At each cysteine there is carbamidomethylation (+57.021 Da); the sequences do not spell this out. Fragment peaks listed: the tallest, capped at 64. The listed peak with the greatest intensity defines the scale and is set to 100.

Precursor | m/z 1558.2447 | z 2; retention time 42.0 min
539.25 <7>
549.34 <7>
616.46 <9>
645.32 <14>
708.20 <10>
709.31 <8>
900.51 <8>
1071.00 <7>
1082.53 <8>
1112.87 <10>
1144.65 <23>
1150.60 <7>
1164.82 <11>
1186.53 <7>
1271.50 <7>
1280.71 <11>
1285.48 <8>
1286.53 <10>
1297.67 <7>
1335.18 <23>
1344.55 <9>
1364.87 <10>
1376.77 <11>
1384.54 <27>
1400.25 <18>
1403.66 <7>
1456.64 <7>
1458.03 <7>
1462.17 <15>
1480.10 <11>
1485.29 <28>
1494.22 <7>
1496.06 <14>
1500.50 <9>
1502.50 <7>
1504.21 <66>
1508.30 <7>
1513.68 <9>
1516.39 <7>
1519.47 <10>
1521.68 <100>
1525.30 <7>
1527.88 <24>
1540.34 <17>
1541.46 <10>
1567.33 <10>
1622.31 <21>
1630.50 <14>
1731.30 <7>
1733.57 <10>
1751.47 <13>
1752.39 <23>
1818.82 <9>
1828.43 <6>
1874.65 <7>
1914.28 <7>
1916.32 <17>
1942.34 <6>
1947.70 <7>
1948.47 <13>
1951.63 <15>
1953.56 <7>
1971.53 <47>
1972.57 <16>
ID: SLKVECGAWIGYEHTSFCGQQFILER, probability 0.90
Calculated mass: 3114.4692 Da
Share of listed intensity explained: 25%
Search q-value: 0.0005
Protein's organism: Rattus norvegicus
Fragment annotation: {"1971.53": "y16", "1485.29": "y12", "1384.54": "y11", "1622.31": "y13", "1972.57": "y16 isotope", "1630.50": "b14", "1948.47": "b17-17", "1751.47": "y14", "1733.57": "y14-18", "1344.55": "y22^2", "1458.03": "y24^2", "1947.70": "b17-18", "1953.56": "y16-18", "539.25": "b5-18"}

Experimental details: The sample was sourced from Rattus norvegicus. Conditions of this sample: strain: Brown Norway; material: retina. Digestion protease: trypsin. Instrument used: LTQ Orbitrap Velos. Low-resolution MS/MS; allow 0.5 m/z on fragment masses.